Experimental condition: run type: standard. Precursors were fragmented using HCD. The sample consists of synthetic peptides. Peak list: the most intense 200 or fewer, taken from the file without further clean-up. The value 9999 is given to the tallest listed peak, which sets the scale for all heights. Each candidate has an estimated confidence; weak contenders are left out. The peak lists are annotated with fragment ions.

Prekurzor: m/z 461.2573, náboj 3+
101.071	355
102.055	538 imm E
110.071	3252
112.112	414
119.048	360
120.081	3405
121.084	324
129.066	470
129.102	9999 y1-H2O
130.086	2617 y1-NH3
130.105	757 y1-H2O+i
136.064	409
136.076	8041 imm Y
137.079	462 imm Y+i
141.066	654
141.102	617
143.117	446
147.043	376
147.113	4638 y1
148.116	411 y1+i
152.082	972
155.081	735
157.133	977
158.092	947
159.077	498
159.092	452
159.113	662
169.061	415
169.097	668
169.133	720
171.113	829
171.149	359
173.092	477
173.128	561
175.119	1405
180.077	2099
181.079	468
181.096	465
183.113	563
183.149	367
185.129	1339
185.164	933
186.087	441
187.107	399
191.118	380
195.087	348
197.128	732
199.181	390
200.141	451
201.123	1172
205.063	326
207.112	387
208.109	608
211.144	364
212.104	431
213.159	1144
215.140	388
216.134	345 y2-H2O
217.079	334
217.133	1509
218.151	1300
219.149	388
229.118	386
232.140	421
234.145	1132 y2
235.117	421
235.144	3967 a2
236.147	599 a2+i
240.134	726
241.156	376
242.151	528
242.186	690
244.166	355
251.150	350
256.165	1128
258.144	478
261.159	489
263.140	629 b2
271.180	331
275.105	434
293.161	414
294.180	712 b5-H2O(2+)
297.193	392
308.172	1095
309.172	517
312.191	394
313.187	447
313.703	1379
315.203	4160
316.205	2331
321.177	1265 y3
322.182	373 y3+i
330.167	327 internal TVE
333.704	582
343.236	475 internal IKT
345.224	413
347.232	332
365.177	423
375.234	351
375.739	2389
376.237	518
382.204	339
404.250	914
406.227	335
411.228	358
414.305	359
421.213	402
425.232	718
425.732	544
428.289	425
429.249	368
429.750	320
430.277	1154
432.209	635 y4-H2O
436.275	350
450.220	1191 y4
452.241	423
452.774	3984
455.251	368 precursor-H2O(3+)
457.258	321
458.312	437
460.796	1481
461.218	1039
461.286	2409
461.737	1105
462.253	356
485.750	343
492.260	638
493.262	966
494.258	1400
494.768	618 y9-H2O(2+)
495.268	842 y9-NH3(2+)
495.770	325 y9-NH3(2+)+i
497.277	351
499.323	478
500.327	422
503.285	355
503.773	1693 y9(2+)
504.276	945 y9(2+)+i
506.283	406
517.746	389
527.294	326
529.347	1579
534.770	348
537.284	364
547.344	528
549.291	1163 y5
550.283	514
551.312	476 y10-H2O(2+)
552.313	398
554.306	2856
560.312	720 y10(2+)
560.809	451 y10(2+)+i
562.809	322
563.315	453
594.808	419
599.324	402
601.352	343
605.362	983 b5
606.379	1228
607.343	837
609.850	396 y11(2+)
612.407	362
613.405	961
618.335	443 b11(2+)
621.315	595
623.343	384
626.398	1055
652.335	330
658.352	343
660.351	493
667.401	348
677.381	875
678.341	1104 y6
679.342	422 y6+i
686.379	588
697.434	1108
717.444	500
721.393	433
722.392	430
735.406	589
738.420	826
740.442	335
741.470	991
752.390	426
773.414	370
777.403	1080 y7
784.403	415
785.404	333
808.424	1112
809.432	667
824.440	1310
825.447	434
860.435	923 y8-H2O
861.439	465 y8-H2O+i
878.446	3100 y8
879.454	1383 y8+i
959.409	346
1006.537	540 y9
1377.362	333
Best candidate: YVIKTVEVESSK [secure, 99%]
Modifications: none; Chemical formula: C62H104N14O21; Neutral mass: 1380.750 Da